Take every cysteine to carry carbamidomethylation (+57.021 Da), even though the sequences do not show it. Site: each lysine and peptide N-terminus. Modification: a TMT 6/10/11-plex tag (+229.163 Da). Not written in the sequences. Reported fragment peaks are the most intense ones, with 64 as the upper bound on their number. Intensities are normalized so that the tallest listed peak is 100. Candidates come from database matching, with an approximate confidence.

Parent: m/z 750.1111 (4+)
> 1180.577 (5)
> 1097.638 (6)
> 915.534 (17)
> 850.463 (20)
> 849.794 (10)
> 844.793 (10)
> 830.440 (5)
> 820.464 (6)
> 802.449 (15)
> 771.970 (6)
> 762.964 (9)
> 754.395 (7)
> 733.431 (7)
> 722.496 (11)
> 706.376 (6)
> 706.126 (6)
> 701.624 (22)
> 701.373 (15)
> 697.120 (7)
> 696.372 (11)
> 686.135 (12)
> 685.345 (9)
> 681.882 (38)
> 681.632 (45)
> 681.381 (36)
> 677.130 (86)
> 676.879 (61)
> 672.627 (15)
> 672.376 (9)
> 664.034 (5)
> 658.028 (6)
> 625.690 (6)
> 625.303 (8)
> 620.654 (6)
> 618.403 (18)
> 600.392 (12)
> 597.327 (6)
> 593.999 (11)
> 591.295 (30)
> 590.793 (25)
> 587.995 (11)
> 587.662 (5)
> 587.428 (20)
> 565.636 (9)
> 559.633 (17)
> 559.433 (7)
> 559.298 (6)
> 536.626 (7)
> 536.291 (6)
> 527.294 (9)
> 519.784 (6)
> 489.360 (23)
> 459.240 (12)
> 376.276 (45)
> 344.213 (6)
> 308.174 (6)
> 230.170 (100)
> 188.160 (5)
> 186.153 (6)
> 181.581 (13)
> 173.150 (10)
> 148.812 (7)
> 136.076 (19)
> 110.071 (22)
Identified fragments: 376.276 -> y1 +K; 489.360 -> y2 +L; 618.403 -> y3 +E; 733.431 -> y4 +D; 344.213 -> b1 +N; 459.240 -> b2 +D; 308.174 -> b3++ +R; 1180.577 -> b8; 590.793 -> b8++; 600.392 -> y3-H2O; 802.449 -> y5-H3PO4; 915.534 -> y6-H3PO4; 597.327 -> b3-H2O; 685.345 -> b4-NH3; 625.303 -> b9-H3PO4++; 136.076 -> immonium Y; 230.170 -> cleaved tag; 591.295 -> b8++ isotope
Proposed sequence: NDRSYSLDS[+79.9663]KS[+79.9663]IIS[+79.9663]DELK - 95%
Modifications: phosphorylation on S9, phosphorylation on S11 and phosphorylation on S14
Calculated mass: 2996.4155 Da
Error: -0.1 ppm
Bond coverage: 8 of 17
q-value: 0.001
Neutral mass: 2996.415 Da
Order not shown by the fragments: S4-D8, S9-S14

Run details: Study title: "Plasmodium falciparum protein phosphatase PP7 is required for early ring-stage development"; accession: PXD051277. Sample from Plasmodium falciparum 3D7. Sample details: strain: 3D7 DiCre PP7-HA:loxP; material: schizonts (saponin-lysed parasite pellet); medium: RPMI 1640 with Albumax II in human erythrocytes; extract: SMOAC phosphopeptide enrichment, basic reversed-phase fractionation; tmt channels: vehicle (DMSO) vs rapamycin-induced PP7 disruption, 5 each; fraction: fraction 4. For digestion, trypsin was used. Tandem mass spectra were obtained on Orbitrap Eclipse by means of HCD fragmentation.